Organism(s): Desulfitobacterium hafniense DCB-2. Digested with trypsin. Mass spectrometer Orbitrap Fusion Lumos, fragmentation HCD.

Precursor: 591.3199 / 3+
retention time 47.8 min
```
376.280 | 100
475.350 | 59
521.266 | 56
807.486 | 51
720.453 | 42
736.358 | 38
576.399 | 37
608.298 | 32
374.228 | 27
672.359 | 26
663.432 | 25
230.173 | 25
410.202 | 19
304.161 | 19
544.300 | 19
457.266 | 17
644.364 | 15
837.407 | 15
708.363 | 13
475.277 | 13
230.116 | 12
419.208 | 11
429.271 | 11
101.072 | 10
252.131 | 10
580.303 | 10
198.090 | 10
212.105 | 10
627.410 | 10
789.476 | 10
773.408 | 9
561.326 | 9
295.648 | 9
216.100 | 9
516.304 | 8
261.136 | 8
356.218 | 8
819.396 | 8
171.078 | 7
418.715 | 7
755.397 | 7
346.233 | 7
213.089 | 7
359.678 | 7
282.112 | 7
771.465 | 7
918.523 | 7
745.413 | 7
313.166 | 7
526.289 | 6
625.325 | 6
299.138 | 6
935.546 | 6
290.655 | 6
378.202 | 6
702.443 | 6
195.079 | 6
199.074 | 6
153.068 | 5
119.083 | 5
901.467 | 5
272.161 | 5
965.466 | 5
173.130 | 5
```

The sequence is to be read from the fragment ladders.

The precursor appears at m/z 591.3199 with charge 3+; its neutral mass is 1770.938 Da.

y series from the C-terminal end, starting value H2O + H+ (19.018):
y1 376.280: +357.262 = K(+229.16)
y2 475.350: +99.070 = V
y3 576.399: +101.049 = T
y4 663.432: +87.033 = S
y5 720.453: +57.021 = G
y6 807.486: +87.033 = S
y7 935.546: +128.060 = Q
How far from the last y ion to MH+? 836.40 = unidentified residues

For the b series, read from the N-terminus and start from a proton (1.007):
b2 374.228: +373.221 = maybe G + S, after taking off the terminal +229.16; order not shown
b3 521.266: +147.038 = M(+15.99)
b4 608.298: +87.032 = S
b5 736.358: +128.060 = Q
b6 837.407: +101.049 = T
b7 965.466: +128.059 = Q

Putting the steps together: <373.221>M(+15.99)SQTQSGSTVK(+229.16). This is not a full sequence.

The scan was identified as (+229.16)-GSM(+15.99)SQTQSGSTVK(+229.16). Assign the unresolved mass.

(+229.16)-GS accounts for the 373.221 gap (calc. 373.216).
Peptide mass: 1770.919 Da (calculated).

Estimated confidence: near certain
Fragment matches: immonium Q = 101.072, internal-SQ-H2O = 198.090, internal-QT-H2O = 212.105, internal-SQ = 216.100, internal-QT = 230.116, intact tag = 230.173, a(2)+ = 346.233, b(2)-H2O+ = 356.218, b(2)+ = 374.228, y(1)+ = 376.280, b(3)-CH4SO+ = 457.266, y(2)+ = 475.350, b(3)+ = 521.266, b(4)-CH4SO+ = 544.300, y(3)+ = 576.399, a(4)+ = 580.303, b(4)+ = 608.298, y(4)+ = 663.432, b(5)-CH4SO+ = 672.359, y(5)-H2O+ = 702.443, a(5)+ = 708.363, y(5)+ = 720.453, b(5)+ = 736.358, b(6)-CH4SO+ = 773.408, y(6)-H2O+ = 789.476, y(6)+ = 807.486, b(6)-H2O+ = 819.396, b(6)+ = 837.407, b(7)-CH4SO+ = 901.467, y(7)-NH3+ = 918.523, y(7)+ = 935.546, b(7)+ = 965.466